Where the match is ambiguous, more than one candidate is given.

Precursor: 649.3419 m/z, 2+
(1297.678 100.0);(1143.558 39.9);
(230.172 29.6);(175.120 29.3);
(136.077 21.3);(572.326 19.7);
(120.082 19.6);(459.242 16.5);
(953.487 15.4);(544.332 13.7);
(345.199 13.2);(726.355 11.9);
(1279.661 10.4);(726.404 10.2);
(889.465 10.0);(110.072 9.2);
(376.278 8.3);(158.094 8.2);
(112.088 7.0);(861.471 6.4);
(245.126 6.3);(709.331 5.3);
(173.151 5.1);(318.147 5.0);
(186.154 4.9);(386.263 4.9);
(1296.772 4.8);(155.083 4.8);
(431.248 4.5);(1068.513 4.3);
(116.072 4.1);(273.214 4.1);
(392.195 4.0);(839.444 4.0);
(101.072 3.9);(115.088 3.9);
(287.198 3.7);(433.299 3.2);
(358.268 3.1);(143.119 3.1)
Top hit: (+229.16)-DNLPGYFSR (99%)
Mods: a TMT 6/10/11-plex tag on the N-terminus
Molecular formula: C56[13C]4H89N14[15N]O17
Precursor error: +2.1 ppm
Intensity explained: 75%
Cleavages seen: 6 of 8
Species: Cupriavidus necator
Observed mass: 1296.669 Da
Order taken from the database: P4-G5, F7-S8
Peak annotations: 1297.678 = prec, 230.172 = tag ion, 175.120 = y1, 136.077 = immonium Y, 572.326 = b3, 120.082 = immonium F, 459.242 = b2, 953.487 = y8, 544.332 = a3, 345.199 = b1, 726.355 = y6, 726.404 = b5, 889.465 = b6, 158.094 = y1-NH3, 112.088 = immonium R-NH3, 861.471 = a6, 245.126 = y2-NH3, 709.331 = y6-NH3, 318.147 = PGY internal, 155.083 = PG internal, 431.248 = a2, 392.195 = y3-NH3, 839.444 = y7

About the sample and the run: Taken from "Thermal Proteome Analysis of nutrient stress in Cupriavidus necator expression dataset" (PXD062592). Sample organism: Cupriavidus necator H16. Sample conditions: strain: H16; material: cells. The sample was digested using trypsin. Instrument: Q Exactive. Charge deconvolution was applied to those fragments whose charge was readable.